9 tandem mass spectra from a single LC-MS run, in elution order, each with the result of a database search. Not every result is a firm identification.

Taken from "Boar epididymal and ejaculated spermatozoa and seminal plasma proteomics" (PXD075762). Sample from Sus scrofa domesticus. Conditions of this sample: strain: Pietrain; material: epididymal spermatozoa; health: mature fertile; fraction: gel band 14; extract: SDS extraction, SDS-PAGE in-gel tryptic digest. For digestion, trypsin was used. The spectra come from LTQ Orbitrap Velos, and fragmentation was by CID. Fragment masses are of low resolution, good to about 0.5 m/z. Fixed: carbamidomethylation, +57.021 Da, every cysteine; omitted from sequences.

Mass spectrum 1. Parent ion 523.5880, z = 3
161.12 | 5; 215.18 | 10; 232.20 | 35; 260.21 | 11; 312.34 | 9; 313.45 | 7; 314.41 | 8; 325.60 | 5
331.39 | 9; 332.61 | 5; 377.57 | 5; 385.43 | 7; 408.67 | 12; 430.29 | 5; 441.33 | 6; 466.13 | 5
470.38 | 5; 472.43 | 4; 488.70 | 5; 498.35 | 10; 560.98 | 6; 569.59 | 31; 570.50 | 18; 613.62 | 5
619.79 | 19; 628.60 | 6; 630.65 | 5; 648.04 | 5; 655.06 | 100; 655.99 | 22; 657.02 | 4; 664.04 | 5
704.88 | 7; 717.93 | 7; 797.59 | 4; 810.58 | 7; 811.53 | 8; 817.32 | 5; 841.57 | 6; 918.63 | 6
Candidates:
  CVAVEAQ(+0.98)GAIQEHR (strong)
  CVAVEAQGAIQ(+0.98)EHR (very weak)
Too few site-determining ions to place the modification firmly.
Elemental formula: C64H105N21O23S
Fragment assignments, assuming the first:
232.20: a2
260.21: b2
312.34: y2
331.39: b3
408.67: b8^2
430.29: b4
441.33: y3
569.59: y4
619.79: y11^2
655.06: y12^2
810.58: y7

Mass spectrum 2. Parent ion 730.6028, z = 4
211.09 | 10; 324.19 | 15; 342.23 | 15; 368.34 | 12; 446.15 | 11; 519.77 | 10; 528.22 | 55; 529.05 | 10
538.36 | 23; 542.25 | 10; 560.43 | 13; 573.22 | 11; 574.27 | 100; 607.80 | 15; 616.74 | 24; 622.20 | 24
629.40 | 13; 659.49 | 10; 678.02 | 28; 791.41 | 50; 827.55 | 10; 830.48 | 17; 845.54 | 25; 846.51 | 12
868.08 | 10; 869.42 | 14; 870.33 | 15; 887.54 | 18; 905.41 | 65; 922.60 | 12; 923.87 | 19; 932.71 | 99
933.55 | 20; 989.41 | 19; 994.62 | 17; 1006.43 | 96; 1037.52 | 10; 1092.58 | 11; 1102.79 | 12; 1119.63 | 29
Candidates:
  LM(+15.99)DRPSPEPERPPDTEPLESPQQEK selected as M+1 (moderate)
Fragment assignments:
528.22: y9^2
622.20: b16^3
629.40: y5 or b5
827.55: y7-H2O
845.54: y7
846.51: y7 isotope
868.08: b15^2
932.71: b16^2
989.41: y17^2
1037.52: b18^2 or y9-H2O

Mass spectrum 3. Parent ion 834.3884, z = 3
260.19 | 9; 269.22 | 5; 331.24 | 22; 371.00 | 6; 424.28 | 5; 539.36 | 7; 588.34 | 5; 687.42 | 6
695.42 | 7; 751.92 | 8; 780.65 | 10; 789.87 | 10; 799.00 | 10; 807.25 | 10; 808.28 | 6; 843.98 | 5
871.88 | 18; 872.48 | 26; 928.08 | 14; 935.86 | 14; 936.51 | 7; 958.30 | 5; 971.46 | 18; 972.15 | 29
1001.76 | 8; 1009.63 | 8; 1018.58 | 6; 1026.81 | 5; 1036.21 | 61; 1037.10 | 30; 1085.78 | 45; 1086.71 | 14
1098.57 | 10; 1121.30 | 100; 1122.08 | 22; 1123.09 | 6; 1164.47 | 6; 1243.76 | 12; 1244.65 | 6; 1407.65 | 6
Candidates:
  CVAVEAQGAIQ(+0.98)EHREWGPCFR (strong)
  CVAVEAQGAIQEHREWGPCFR selected as M+1 (very weak)
Deamidation and a 13C precursor both add about 1 Da.
Elemental formula: C107H161N33O33S2
Fragment assignments, assuming the first:
260.19: b2
331.24: b3
539.36: y12^3
687.42: y10^2
751.92: y11^2
843.98: y13^2
872.48: y14^2
936.51: y15^2
972.15: y16^2
1001.76: b18-H2O^2
1036.21: y17^2
1085.78: y18^2
1121.30: y19^2
1164.47: b20^2

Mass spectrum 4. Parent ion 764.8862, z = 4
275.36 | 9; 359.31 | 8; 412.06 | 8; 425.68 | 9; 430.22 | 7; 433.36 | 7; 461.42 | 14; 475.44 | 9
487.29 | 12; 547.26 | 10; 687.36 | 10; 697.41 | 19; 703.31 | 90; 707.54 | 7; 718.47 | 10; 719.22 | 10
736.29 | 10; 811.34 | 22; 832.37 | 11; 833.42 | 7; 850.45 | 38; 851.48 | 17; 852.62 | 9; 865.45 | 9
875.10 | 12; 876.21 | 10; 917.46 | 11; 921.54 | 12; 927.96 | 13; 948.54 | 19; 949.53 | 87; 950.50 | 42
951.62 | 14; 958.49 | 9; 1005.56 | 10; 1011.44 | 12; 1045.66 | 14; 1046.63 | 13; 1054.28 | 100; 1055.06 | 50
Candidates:
  YVRPGGGYVPNFQLFEKGDVNGEKEQK selected as M+1 (weak)
  YVRPGGGYVPNFQLFEKGDVN(+0.98)GEKEQK (very weak)
  YVRPGGGYVPN(+0.98)FQLFEKGDVNGEKEQK (very weak)
Deamidation and a 13C precursor both add about 1 Da.
Fragment assignments, assuming the first:
275.36: y2
425.68: b8^2
475.44: b9^2
687.36: b7
703.31: y18^3
718.47: y6
736.29: y19^3 or b20-H2O^3
811.34: y14^2
832.37: y7 or b8-H2O
850.45: b8
851.48: b8 isotope
875.10: y15^2
921.54: a9
927.96: b25^3
948.54: y16^2
949.53: b9
950.50: b9 isotope
1005.56: y17^2 or b18^2
1054.28: y18^2

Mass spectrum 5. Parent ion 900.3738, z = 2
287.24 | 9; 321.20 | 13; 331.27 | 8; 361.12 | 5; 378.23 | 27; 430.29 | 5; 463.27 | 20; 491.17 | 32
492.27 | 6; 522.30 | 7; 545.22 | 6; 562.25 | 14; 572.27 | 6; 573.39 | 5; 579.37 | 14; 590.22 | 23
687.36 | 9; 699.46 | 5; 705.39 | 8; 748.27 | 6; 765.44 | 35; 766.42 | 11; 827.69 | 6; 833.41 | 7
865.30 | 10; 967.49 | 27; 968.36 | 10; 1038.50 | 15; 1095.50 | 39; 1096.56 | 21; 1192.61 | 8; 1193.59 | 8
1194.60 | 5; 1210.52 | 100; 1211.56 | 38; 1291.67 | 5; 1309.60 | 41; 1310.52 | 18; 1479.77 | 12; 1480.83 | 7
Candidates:
  CCGLVN(+0.98)GASDWGNNFK (very strong)
Elemental formula: C75H110N22O26S2
Fragment assignments:
321.20: b2
361.12: b3-NH3
378.23: b3
463.27: a4
491.17: b4
492.27: b4 isotope
522.30: y4
562.25: a5 or y5-NH3
572.27: b5-H2O
579.37: y5
590.22: b5
687.36: b6-H2O
705.39: b6
748.27: y6-NH3
765.44: y6
766.42: y6 isotope
833.41: b8
967.49: y8
968.36: y8 isotope
1038.50: y9
1095.50: y10
1096.56: y10 isotope
1192.61: y11-H2O
1193.59: y11-NH3
1194.60: y11-NH3 isotope
1210.52: y11
1211.56: y11 isotope
1291.67: y12-H2O
1309.60: y12
1310.52: y12 isotope
1479.77: y14
1480.83: y14 isotope

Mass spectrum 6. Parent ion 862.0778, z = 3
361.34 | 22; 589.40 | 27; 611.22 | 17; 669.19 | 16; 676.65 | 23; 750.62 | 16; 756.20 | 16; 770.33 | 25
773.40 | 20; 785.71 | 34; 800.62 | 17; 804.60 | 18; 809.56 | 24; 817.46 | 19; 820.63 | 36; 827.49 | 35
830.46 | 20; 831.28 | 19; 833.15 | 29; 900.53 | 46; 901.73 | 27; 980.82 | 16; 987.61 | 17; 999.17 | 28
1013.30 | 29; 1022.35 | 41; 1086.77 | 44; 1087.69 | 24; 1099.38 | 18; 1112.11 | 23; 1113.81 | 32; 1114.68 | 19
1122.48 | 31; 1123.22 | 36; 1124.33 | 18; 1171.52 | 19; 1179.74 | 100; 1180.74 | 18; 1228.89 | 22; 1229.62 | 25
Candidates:
  KVNAEGSVDDVFSQVCTHLDTLK with a sodium ion in place of a proton (+21.982 Da) (unlocalised) (weak)
Fragment assignments:
361.34: y3
589.40: y5
809.56: y7-H2O
827.49: y7
900.53: b9 or y15^2
987.61: y8
1022.35: y18^2
1086.77: y19^2 or y9
1122.48: y20^2
1228.89: y22^2

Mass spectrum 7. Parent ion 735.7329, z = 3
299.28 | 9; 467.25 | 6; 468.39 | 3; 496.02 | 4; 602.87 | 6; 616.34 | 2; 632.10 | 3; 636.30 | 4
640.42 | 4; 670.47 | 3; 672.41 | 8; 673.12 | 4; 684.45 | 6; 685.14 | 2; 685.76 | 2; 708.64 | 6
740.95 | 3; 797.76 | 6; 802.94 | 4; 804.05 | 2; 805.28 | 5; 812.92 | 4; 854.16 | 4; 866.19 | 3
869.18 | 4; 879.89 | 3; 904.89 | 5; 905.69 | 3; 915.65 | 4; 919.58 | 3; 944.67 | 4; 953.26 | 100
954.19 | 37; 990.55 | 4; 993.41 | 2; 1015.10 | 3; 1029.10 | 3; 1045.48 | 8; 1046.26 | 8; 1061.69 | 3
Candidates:
  IGQPTLLLYVDAGPETMTKR selected as M+2 (very strong)
Elemental formula: C98H163N25O30S
Fragment assignments:
299.28: b3
602.87: y11^2
636.30: y5
684.45: y12^2
740.95: y13^2
854.16: y15^2
919.58: y8
953.26: y17^2
990.55: y9
1015.10: b19^2
1045.48: y19^2

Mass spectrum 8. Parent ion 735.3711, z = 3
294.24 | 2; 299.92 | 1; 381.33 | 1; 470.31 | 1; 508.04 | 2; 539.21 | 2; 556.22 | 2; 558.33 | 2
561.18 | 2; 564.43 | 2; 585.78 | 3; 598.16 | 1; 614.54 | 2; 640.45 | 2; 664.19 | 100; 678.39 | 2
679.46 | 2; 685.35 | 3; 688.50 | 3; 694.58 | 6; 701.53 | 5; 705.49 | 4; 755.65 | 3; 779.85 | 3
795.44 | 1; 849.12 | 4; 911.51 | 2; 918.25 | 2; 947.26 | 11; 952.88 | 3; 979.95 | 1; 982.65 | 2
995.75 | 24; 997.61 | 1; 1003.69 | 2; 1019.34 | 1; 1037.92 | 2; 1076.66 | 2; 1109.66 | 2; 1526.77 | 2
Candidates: no peptide assigned

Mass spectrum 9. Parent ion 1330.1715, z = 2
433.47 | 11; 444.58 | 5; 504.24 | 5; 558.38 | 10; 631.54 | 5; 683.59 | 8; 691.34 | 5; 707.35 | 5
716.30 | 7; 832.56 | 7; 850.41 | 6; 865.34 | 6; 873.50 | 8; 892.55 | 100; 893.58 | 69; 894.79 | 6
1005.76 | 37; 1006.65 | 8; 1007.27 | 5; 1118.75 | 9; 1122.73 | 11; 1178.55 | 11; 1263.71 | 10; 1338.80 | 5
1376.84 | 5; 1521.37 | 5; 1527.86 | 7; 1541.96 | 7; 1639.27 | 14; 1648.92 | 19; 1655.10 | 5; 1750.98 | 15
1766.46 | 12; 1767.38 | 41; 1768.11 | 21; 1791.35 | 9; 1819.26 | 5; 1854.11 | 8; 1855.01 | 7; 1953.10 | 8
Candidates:
  ESVN(+0.98)YLVSQQNMFLIPTSYSPLK (moderate)
Fragment assignments:
444.58: y4
707.35: b6
892.55: y8
1005.76: y9
1006.65: y9 isotope
1118.75: y10
1263.71: b11
1376.84: b12-H2O
1541.96: b13
1639.27: y14
1655.10: b14
1750.98: b15-NH3
1767.38: y15
1768.11: b15
1854.11: y16
1855.01: y16 isotope
1953.10: y17